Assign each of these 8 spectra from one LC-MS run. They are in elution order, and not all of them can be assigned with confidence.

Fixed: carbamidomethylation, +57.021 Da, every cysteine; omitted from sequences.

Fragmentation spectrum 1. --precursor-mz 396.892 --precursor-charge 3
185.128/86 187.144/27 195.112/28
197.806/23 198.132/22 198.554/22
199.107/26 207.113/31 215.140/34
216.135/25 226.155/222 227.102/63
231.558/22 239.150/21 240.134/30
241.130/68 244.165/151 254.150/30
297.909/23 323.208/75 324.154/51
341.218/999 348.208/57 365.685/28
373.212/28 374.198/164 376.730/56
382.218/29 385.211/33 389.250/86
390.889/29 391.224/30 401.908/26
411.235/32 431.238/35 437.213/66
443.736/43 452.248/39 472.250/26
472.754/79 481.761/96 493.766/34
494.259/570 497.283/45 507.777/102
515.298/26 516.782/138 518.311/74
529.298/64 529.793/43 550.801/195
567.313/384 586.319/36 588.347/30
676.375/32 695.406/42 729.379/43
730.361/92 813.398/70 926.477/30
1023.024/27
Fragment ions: 437.21: y3, 374.20: y6^2, 452.25: y7^2, 373.21: y9^3, 185.13: b2, 376.73: b7^2, 507.78: b9^2, 729.38: y6-H2O, 730.36: y6-NH3, 365.69: y6-NH3^2, 443.74: y7-NH3^2, 493.77: y8-H2O^2, 494.26: y8-NH3^2, 550.80: y9-NH3^2, 390.89: prec-H2O^3, 391.22: prec-H2O^3 13C
Proposed sequence: ALTRPGRFDR
Assignment confidence: moderate, 80%
Observed mass: 1187.654 Da

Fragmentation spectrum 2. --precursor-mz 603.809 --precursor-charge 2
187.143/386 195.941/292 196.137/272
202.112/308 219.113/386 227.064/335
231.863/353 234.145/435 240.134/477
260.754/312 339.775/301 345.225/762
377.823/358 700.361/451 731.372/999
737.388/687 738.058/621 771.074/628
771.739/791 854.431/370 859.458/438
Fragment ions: 731.37: y6, 859.46: y7, 219.11: b2
Proposed sequence: FAEKEGELQR
Assignment confidence: high, 85%
Chemical formula: C52H83N15O18
Share of listed intensity explained: 18%
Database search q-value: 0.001
Taxon: Chaetomium thermophilum
Observed mass: 1205.603 Da

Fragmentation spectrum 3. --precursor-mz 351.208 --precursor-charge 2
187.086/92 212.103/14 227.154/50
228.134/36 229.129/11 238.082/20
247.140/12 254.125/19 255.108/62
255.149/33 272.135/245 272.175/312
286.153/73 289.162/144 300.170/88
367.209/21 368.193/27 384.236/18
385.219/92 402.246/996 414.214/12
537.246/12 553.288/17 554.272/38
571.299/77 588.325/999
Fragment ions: no assignments
Proposed sequence: unassigned
Observed mass: 700.401 Da

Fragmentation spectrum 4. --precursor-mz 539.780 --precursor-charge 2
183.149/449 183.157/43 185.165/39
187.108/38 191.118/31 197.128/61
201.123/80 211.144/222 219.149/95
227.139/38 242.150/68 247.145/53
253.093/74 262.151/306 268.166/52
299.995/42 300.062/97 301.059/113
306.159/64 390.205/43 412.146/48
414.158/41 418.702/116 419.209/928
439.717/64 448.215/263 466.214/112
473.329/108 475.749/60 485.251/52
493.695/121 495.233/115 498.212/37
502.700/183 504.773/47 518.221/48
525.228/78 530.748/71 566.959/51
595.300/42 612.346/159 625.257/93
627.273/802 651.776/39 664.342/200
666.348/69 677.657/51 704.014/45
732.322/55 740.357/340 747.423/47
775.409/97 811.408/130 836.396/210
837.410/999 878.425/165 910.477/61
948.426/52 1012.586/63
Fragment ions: no assignments
Proposed sequence: no reliable match
Observed mass: 1077.545 Da

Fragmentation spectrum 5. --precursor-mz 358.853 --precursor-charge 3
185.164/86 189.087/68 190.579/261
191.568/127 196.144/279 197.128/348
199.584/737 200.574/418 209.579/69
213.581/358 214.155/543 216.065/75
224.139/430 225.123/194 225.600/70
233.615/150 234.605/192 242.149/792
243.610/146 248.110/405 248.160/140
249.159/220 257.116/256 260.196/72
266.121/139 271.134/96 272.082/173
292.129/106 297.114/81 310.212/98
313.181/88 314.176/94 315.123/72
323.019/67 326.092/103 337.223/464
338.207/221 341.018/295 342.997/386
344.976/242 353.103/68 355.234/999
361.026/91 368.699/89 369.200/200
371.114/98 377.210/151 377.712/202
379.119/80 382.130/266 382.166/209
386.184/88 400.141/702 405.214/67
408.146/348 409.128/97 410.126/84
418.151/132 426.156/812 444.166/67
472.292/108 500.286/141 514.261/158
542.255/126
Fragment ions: no assignments
Proposed sequence: unassigned
Observed mass: 1073.537 Da

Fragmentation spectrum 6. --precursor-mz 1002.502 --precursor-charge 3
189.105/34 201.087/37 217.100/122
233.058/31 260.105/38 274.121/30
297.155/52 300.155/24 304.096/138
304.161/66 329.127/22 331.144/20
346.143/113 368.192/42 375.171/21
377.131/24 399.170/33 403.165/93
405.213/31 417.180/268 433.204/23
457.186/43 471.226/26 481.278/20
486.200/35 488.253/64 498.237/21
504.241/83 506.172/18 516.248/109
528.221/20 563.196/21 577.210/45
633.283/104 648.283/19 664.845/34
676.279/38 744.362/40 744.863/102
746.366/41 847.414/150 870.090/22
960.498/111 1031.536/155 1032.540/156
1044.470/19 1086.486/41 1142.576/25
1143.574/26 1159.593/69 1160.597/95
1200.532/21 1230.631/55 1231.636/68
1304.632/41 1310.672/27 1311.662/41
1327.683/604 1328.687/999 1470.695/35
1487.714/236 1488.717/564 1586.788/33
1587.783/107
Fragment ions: 1086.49: y9, 1200.53: y10, 405.21: b3, 960.50: b16^2
Proposed sequence: LYQIFLEKDATQIEINPLCETSDHK
Assignment confidence: low, 50%
Observed mass: 3004.484 Da

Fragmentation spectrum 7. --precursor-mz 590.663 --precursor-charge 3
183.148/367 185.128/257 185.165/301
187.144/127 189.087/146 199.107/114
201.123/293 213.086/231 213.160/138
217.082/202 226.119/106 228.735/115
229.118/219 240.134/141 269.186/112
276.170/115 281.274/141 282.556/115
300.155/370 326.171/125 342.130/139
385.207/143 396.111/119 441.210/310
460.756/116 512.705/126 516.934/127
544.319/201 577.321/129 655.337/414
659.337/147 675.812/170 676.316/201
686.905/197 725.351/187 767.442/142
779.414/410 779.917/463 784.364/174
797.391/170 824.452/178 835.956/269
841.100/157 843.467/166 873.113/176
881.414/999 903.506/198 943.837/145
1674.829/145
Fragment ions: 544.32: y5, 843.47: y8, 779.41: y14^2, 835.96: y15^2, 213.16: b2, 185.17: a2, 779.92: y14^2 13C
Proposed sequence: VLSEQEIKDAIAALNR
Assignment confidence: moderate, 80%
Observed mass: 1768.967 Da

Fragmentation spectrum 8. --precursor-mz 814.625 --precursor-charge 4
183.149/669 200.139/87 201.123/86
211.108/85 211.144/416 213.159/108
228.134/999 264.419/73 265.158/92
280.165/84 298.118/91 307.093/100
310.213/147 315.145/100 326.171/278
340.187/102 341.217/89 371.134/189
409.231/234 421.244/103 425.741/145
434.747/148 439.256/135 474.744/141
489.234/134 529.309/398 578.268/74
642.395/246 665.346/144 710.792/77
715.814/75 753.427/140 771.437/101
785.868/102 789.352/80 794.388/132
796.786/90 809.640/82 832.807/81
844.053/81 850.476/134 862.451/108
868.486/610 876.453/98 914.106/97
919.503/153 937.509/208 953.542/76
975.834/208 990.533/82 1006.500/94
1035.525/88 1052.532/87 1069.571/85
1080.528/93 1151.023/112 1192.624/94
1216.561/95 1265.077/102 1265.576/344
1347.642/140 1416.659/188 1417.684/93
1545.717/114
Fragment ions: 409.23: y3, 665.35: y5, 794.39: y6, 1035.53: y8, 1416.66: y11, 1545.72: y12, 1151.02: y18^2, 1265.08: y20^2, 785.87: y25^4, 371.13: b3-H2O
Proposed sequence: DSWQPIVEFLDDQHESYMLQEQQPHR
Assignment confidence: high, 90%
Chemical formula: C143H207N39O47S
Share of listed intensity explained: 14%
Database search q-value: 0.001
Taxon: Chaetomium thermophilum
Observed mass: 3254.471 Da

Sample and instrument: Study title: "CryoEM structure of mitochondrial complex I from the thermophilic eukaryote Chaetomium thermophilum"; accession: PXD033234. The sample was taken from Thermochaetoides thermophila. For digestion, trypsin was used. Recorded with HCD fragmentation (instrument: Orbitrap Fusion Lumos).